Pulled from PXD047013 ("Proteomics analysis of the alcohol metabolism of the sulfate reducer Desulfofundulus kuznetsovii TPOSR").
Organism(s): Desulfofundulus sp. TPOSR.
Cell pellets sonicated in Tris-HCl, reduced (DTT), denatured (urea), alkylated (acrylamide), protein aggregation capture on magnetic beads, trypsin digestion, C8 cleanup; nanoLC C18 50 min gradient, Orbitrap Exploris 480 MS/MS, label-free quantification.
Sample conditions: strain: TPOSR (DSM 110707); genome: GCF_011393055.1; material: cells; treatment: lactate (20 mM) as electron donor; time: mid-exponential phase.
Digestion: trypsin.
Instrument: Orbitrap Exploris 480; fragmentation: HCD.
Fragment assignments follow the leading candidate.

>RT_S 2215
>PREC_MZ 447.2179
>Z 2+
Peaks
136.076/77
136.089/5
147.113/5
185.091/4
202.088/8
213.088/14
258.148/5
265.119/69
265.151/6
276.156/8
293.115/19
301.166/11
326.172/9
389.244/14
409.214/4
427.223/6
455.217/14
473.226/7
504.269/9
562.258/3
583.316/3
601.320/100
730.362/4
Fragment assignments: y1 +K (147.113); y2 +E (276.156); y3 +L (389.244); y4 +D (504.269); y5 +P (601.320); y5 2+ (301.166); y6 +E (730.362); b2 +YE (293.115); y2-H2O (258.148); y5-H2O (583.316); a2 (265.119); int. PD-CO (185.091); int. PD (213.088); int. PDL (326.172); int. EPDL (455.217); imm Y (136.076)
Shortlist:
1. YEPDLEK (prob. 0.99)
Mods: none; Molecular formula: C40H60N8O15; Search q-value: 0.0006; Measured neutral mass: 892.421 Da; Termini: one end was not made by the enzyme